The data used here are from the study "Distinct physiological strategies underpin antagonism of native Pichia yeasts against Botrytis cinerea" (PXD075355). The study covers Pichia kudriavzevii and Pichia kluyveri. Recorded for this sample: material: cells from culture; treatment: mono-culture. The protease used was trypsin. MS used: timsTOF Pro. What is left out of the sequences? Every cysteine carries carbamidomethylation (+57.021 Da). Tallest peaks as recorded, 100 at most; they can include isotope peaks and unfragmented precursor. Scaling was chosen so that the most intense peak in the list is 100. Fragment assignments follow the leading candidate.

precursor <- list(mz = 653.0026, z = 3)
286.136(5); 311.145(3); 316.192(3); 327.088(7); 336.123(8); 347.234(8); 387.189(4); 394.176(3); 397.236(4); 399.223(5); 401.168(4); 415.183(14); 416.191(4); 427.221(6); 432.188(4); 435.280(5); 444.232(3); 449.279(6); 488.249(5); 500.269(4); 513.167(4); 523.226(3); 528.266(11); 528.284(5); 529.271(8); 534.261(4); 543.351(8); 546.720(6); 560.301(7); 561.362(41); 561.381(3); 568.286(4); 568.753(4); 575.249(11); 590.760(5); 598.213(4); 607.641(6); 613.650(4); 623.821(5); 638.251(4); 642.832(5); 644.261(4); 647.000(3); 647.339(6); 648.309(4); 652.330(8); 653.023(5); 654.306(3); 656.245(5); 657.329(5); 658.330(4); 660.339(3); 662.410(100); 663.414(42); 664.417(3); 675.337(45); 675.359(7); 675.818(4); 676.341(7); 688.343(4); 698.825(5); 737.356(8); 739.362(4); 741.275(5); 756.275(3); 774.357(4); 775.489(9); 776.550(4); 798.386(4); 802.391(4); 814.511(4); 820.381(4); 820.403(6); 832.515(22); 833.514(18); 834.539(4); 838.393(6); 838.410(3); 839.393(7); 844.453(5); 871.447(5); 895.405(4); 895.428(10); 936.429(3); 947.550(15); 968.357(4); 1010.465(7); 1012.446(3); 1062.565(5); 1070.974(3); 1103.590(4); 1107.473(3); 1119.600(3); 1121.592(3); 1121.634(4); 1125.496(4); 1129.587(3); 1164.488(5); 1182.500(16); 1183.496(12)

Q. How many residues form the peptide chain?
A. 18 amino acid residues.

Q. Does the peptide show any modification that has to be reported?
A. None.

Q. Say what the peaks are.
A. b3 286.136, y3 347.234, a4 387.189, internal DDGL 401.168, b4 415.183, internal PSEI 427.221, b5 528.266, b5 M+1 529.271, y5-18 543.351, y11^2 560.301, y5 561.362, prec-18^3 647.000, a6 647.339, b6-18 657.329, b6-18 M+1 658.330, y6 662.410, y6 M+1 663.414, y6 M+2 664.417, b6 675.337, b6 M+1 676.341, internal PSEIFY 737.356, y7 775.489, y8-18 814.511, b7-18 820.381, y8 832.515, y8 M+1 833.514, b7 838.393, y16-17^2 871.447, b8 895.428, y9 947.550, b9 1010.465, y10 1062.565, b10-18 1107.473, y11 1119.600, b10 1125.496, b11-18 1164.488, b11 1182.500, b11 M+1 1183.496

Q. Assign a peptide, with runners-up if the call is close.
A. TPSEIFYGDDGLTLTLSK (0.99)